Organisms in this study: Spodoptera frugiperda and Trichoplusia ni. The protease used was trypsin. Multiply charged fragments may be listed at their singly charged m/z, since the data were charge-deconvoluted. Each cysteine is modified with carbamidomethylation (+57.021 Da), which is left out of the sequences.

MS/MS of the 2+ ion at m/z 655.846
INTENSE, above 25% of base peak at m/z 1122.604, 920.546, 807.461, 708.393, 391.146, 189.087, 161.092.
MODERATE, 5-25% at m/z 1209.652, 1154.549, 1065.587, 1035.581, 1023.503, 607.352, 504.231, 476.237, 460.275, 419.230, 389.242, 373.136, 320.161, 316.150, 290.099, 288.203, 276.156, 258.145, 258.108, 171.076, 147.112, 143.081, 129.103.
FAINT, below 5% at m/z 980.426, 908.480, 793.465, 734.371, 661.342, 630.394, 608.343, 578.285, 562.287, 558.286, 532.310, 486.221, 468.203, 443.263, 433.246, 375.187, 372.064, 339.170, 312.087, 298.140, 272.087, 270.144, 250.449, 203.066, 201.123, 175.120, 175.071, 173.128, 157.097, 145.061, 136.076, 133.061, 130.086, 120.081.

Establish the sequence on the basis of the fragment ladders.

From precursor m/z 655.846 and charge 2+, the neutral mass comes to 1309.677 Da.

Take water plus a proton (19.018) as the start and read the y series from the C-terminus:
y1 147.112: +128.094 = K
y2 276.156: +129.044 = E
y3 389.242: +113.086 = L/I
y4 460.275: +71.033 = A
y5 607.352: +147.077 = F
y6 708.393: +101.041 = T
y7 807.461: +99.068 = V
y8 920.546: +113.085 = L/I
y9 1035.581: +115.035 = D
y10 1122.604: +87.023 = S
Gap from the last y ion to MH+: 188.08 = a gap, perhaps G + M, or S + T

Reading the b ions from the N-terminus, with a proton (1.007) as the start:
b2 189.087: +188.080 = a gap, perhaps G + M, or S + T
b4 391.146: +202.059 = a gap, perhaps A + M, or D + S
b5 504.231: +113.085 = L/I

Partial sequence: [188.080 Da]SDLVTFALEK. Leu and Ile weigh the same, so both are written L.

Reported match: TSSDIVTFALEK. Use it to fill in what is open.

188.080 Da is TS, whose residues add up to 188.080.
Whole peptide: calculated 1309.677 Da, measured 1309.677.

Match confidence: very high
What each peak is: {"y7": 807.46, "y6": 708.39, "y10": 1122.60, "a2": 161.09, "b2": 189.09, "b4": 391.15, "y8": 920.55, "y5": 607.35, "y4": 460.28, "y9": 1035.58, "y2": 276.16, "y1-H2O": 129.10, "y3": 389.24, "b2-H2O": 171.08, "TFA internal": 320.16, "VTFA internal": 419.23, "a5": 476.24, "b4-H2O": 373.14, "b3-H2O": 258.11, "SSD internal": 290.10, "SDI internal": 316.15, "y2-H2O": 258.15, "y1": 147.11, "b5": 504.23, "b5-H2O": 486.22, "SD internal": 203.07, "VT internal": 201.12, "SDI-H2O internal": 298.14, "immonium F": 120.08, "TFAL internal": 433.25, "SSD-H2O internal": 272.09, "SS internal": 175.07, "y1-NH3": 130.09, "VT-CO internal": 173.13}